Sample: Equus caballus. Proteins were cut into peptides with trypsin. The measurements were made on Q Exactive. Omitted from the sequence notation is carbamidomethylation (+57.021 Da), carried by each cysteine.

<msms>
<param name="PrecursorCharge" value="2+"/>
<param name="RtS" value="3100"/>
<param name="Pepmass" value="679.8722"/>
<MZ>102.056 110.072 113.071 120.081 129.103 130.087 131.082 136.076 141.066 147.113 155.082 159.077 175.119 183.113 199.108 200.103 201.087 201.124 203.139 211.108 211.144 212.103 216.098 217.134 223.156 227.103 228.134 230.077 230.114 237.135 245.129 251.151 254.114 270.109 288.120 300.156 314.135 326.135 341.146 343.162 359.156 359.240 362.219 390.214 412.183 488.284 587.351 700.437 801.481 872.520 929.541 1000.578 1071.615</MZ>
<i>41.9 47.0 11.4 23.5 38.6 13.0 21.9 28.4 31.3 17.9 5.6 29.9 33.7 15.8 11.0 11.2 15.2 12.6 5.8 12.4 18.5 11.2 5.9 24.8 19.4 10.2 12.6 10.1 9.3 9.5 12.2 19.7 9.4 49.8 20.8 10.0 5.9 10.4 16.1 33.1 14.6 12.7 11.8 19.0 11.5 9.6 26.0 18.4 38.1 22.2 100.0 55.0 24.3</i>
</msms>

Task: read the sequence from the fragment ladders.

In neutral form, the 2+ precursor at m/z 679.8722 has a mass of 1357.730 Da.

y series read C-terminus first; origin at water plus a proton (19.018):
y1 175.119: +156.101 = R
y3 359.240: +184.121 = a gap, perhaps A + L/I
y4 488.284: +129.044 = E
y5 587.351: +99.067 = V
y6 700.437: +113.086 = L/I
y7 801.481: +101.044 = T
y8 872.520: +71.039 = A
y9 929.541: +57.021 = G
y10 1000.578: +71.037 = A
y11 1071.615: +71.037 = A
From the final y ion to the whole peptide (MH+): 287.12 = a gap, perhaps M + R, or T + W

Reading the b ions from the N-terminus, with a proton (1.007) as the start:
b2 159.077: +158.070 = a gap, perhaps A + S, or G + T
b3 288.120: +129.043 = E
b4 359.156: +71.036 = A

Combined: [158.070]EAAGATLVE[184.121]R. These steps give only the mass of each gap. Each L may be isoleucine.

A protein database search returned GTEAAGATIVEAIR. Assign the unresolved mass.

The gap of 158.070 is GT, calculated 158.069.
The gap of 184.121 is AI, calculated 184.121.
Peptide mass: 1357.720 Da (calculated).

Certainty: 99%
Annotated peaks: 102.056 (Imm-E) | 131.082 (a2+) | 141.066 (b2-H2O+) | 159.077 (b2+) | 175.119 (y1+) | 200.103 (int. AAG) | 201.087 (int. EA) | 212.103 (int. GAT-H2O) | 230.114 (int. GAT) | 270.109 (b3-H2O+) | 288.120 (b3+) | 300.156 (int. VEA) | 341.146 (b4-H2O+) | 359.156 (b4+) | 359.240 (y3+) | 412.183 (b5-H2O+) | 488.284 (y4+) | 587.351 (y5+) | 700.437 (y6+) | 801.481 (y7+) | 872.520 (y8+) | 929.541 (y9+) | 1000.578 (y10+) | 1071.615 (y11+)